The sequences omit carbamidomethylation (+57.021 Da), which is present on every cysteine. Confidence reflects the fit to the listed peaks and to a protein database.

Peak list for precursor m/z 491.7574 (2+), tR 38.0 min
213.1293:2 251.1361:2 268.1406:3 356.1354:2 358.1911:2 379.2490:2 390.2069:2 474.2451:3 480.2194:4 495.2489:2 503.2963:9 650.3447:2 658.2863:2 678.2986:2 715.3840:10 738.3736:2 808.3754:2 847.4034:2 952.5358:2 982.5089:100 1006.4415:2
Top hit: [Gln->pyro-Glu]-QRPDLGSAR - 90%
Mods: cyclisation to pyroglutamate on the N-terminus; Chemical formula: C40H67N15O14; Theoretical neutral mass: 981.4992 Da; Error: +1.1 ppm; Explained intensity: 82%; Backbone bonds with an ion: 3 of 8; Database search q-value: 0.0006; Stretches of unproven order: Q1-R2, P3-D4, G6-R9
Assigned peaks:
| m/z | ion |
|---|---|
| 390.2069 | y4 |
| 503.2963 | y5 |
| 715.3840 | y7 |
| 358.1911 | y7²⁺ |
| 268.1406 | b2 |
| 480.2194 | b4 |
| 982.5089 | precursor |

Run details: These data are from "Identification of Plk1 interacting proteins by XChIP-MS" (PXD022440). The sample derives from Xenopus laevis. The protease here was trypsin. Spectra were acquired on TripleTOF 4600.